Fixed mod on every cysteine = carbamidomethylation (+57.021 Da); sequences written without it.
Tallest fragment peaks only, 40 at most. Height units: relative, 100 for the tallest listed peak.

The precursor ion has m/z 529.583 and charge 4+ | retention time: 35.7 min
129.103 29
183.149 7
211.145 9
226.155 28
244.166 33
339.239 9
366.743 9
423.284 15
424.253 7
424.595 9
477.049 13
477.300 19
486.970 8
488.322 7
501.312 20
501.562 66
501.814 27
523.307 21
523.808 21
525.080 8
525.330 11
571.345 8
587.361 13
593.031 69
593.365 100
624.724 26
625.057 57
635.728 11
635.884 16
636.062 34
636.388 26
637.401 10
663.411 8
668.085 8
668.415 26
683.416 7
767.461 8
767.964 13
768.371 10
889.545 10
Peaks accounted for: y2 = 244.166; y10^2 = 523.307; y11^2 = 587.361; y12^2 = 635.884; y12^3 = 424.253; y17^3 = 593.031; y18^3 = 635.728; y18^4 = 477.049; y19^3 = 668.085; y19^4 = 501.312; b2 = 211.145; b3 = 339.239; b7^2 = 366.743; b8^2 = 423.284; b18^3 = 624.724; y1-H2O = 129.103; y2-H2O = 226.155; y13-H2O^2 = 683.416; a2 = 183.149; precursor-H2O^4 = 525.080; precursor-NH3^4 = 525.330; y18^4 iso1 = 477.300; y10^2 iso1 = 523.808; y17^3 iso1 = 593.365; b18^3 iso1 = 625.057
Proposed peptide: LPKPPAKLPKPPVGPKPEPK, probability 90%
Explained intensity: 68%; Bond coverage: 8 of 19; From protein: Signal-transducing adaptor protein 2 (STAP2, Q9UGK3); Location: 341-360; Precursor neutral mass: 2114.303 Da; Order taken from the database: P4-K7, P11-E18, P19-K20

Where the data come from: Sample organism: Homo sapiens. The peptides come from proteins digested with trypsin. Dissociation method: HCD.